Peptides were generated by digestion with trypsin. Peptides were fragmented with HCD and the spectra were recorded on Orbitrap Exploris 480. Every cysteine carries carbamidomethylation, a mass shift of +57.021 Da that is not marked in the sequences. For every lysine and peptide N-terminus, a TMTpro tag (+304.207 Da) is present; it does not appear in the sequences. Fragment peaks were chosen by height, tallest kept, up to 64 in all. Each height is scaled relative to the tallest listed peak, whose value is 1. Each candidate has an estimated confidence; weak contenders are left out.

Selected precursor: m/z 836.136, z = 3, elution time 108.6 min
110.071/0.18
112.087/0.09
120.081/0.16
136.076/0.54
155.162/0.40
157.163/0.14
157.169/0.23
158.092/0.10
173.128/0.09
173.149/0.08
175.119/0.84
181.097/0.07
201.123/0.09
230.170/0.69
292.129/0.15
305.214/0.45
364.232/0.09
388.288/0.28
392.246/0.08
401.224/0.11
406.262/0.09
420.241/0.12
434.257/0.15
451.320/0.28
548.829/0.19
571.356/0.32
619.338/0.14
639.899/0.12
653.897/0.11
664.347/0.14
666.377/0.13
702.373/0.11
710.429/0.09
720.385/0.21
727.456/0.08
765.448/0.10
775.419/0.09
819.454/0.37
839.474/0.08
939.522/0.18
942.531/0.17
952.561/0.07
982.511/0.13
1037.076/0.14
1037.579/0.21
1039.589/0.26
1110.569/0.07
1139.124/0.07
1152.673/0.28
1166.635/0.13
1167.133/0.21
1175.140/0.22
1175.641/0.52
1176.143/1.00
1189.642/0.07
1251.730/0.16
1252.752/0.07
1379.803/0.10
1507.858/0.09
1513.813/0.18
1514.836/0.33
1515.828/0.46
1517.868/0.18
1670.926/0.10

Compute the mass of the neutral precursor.
2505.386 Da, calculated as (m/z − 1.00728) × 3.

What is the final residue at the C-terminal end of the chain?
R, arginine.

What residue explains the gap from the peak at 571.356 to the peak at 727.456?
The match is arginine (R): gap 156.100, residue mass 156.101.

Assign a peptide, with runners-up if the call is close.
EGQTVYQQVLSLERPSVLR - 99%

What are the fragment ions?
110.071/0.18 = ?
112.087/0.09 = imm R-NH3
120.081/0.16 = ?
136.076/0.54 = imm Y
155.162/0.40 = ?
157.163/0.14 = ?
157.169/0.23 = ?
158.092/0.10 = y1-NH3
173.128/0.09 = ?
173.149/0.08 = ?
175.119/0.84 = y1
181.097/0.07 = ?
201.123/0.09 = ?
230.170/0.69 = ?
292.129/0.15 = ?
305.214/0.45 = whole tag
364.232/0.09 = y6++
388.288/0.28 = ?
392.246/0.08 = ?
401.224/0.11 = ?
406.262/0.09 = a1
420.241/0.12 = y7-NH3++
434.257/0.15 = b1
451.320/0.28 = ?
548.829/0.19 = ?
571.356/0.32 = y5
619.338/0.14 = b3
639.899/0.12 = ?
653.897/0.11 = ?
664.347/0.14 = ?
666.377/0.13 = ?
702.373/0.11 = b4-H2O
710.429/0.09 = y6-NH3
720.385/0.21 = b4
727.456/0.08 = y6
765.448/0.10 = ?
775.419/0.09 = ?
819.454/0.37 = b5
839.474/0.08 = y7-NH3
939.522/0.18 = ?
942.531/0.17 = ?
952.561/0.07 = y8-NH3
982.511/0.13 = b6
1037.076/0.14 = y18++
1037.579/0.21 = y18++ iso1
1039.589/0.26 = y9-NH3
1110.569/0.07 = b7
1139.124/0.07 = ?
1152.673/0.28 = y10-NH3
1166.635/0.13 = b18++
1167.133/0.21 = b18++ iso1
1175.140/0.22 = ?
1175.641/0.52 = ?
1176.143/1.00 = ?
1189.642/0.07 = ?
1251.730/0.16 = y11-NH3
1252.752/0.07 = ?
1379.803/0.10 = y12-NH3
1507.858/0.09 = y13-NH3
1513.813/0.18 = ?
1514.836/0.33 = ?
1515.828/0.46 = ?
1517.868/0.18 = ?
1670.926/0.10 = y14-NH3

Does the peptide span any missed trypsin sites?
No missed sites.

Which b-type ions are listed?
b1, b3, b4, b5, b6, b7 and b18.

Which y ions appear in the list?
y1, y5, y6 and y18.